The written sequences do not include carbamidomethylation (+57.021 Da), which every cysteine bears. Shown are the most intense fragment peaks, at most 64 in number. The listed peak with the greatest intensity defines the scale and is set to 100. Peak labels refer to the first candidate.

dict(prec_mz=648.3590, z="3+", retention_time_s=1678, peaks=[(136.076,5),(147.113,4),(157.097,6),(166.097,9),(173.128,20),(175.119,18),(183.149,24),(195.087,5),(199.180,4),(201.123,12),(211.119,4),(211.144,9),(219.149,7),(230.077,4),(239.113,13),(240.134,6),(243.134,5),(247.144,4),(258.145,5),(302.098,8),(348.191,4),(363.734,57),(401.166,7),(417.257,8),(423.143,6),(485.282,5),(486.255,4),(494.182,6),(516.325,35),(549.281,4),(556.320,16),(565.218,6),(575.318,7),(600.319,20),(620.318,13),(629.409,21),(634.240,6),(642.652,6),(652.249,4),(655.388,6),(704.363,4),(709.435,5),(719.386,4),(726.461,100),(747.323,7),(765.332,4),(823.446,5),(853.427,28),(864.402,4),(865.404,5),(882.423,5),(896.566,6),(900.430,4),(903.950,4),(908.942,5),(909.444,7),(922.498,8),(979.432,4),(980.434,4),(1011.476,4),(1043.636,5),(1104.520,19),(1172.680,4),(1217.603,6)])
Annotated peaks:
y1	175.119
y3	417.257
y4	516.325
y5	629.409
y6	726.461
y6++	363.734
y8	896.566
y9	1043.636
y10	1172.680
y16++	922.498
b2	157.097
b4	401.166
b8	900.430
b10	1104.520
b11	1217.603
y6-NH3	709.435
b8-H2O	882.423
a3	258.145
internal-IP-CO	183.149
internal-IP	211.144
internal-IE	243.134
internal-GED	302.098
internal-DIEK	486.255
Plausible peptides:
1. VGEDIEKEFGIPIVNKR: near certain
Mods: none
Elemental formula: C87H143N23O27
Calculated monoisotopic mass: 1942.0524 Da
Error: +1.4 ppm
Intensity explained: 55%
Cleavages seen: 12 of 16
Measured neutral mass: 1942.055 Da
Stretches of unproven order: E3-D4, I5-K7, N15-K16

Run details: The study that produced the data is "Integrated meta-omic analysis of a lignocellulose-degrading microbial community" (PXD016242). Sample details: organism: SEM1b microbial consortium (Ruminiclostridium thermocellum, Coprothermobacter proteolyticus, Methanothermobacter thermautotrophicus and others); material: cells from culture; medium: spruce cellulose medium; time: 13 h. For digestion, trypsin was used. Instrument and fragmentation method: Q Exactive, HCD.